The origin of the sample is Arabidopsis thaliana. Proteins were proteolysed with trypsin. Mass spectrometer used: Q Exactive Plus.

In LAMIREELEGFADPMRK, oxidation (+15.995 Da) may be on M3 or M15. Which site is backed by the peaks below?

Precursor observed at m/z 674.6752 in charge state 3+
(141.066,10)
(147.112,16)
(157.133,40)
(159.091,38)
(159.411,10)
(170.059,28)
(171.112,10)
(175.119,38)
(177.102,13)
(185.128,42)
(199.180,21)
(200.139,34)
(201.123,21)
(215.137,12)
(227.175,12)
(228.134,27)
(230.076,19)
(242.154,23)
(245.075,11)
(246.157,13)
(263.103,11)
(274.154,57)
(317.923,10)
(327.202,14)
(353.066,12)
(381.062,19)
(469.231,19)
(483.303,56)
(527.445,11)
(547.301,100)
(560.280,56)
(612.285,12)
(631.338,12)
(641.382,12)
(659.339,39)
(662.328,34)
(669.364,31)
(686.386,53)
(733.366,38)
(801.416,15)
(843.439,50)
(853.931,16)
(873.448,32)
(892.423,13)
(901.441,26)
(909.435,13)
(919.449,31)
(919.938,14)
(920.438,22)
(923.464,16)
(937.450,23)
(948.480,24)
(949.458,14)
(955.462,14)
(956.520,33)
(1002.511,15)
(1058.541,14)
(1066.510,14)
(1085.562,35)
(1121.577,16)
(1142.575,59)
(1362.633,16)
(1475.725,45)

The peptide is LAMIREELEGFADPM(ox)RK, with the modification on M15. On the basis of y(4) 2+ at 274.154, y(4) at 547.301 and b(10) at 1142.575, the site that fits is M15, not M3.

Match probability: 99%
Ions assigned:
147.112 → y(1)
157.133 → a(2)
185.128 → b(2)
242.154 → y(4)-CH4SO 2+
274.154 → y(4) 2+
469.231 → y(8) 2+
483.303 → y(4)-CH4SO
547.301 → y(4)
662.328 → y(5)
669.364 → y(6)-CH4SO
733.366 → y(6)
843.439 → b(7)
853.931 → y(14) 2+
919.449 → y(15) 2+
920.438 → y(8)-NH3
937.450 → y(8)
956.520 → b(8)
1085.562 → b(9)
1142.575 → b(10)
1475.725 → b(13)